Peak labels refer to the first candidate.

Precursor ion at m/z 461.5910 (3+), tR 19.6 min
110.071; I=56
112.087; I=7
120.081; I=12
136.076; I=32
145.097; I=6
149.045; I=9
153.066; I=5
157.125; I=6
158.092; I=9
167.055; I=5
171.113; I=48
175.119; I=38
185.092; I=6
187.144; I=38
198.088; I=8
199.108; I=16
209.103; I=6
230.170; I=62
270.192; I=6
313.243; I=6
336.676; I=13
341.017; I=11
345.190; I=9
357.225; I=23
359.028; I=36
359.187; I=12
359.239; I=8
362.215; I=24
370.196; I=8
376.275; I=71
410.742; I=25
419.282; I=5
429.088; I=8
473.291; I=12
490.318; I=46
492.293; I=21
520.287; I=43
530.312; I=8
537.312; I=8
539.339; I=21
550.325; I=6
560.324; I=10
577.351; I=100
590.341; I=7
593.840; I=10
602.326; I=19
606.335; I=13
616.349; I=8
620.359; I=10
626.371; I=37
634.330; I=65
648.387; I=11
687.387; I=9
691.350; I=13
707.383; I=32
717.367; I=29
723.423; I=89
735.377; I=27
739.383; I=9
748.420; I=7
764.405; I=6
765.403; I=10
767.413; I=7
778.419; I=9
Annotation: 376.275 -> y1, 490.318 -> y2, 577.351 -> y3, 648.387 -> y4, 270.192 -> b2, 357.225 -> b3, 520.287 -> b4, 634.330 -> b5, 735.377 -> b6, 473.291 -> y2-NH3, 560.324 -> y3-NH3, 717.367 -> b6-H2O, 359.187 -> b6-H2O++, 492.293 -> a4, 606.335 -> a5, 707.383 -> a6, 112.087 -> imm(R-NH3), 136.076 -> imm(Y), 230.170 -> tag ion
Putative peptide: RLSYNTASNK(tmt)
Confidence: 0.99
Calculated mass: 1381.7517 Da | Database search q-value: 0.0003 | Protein's organism: Mus musculus | Order not fixed by the main ion series: R1-L2

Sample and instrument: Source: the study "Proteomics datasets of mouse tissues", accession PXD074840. Sample source (organism): Mus musculus. Proteins were subjected to digestion with trypsin. Instrument: Orbitrap Exploris 240; fragmentation: HCD.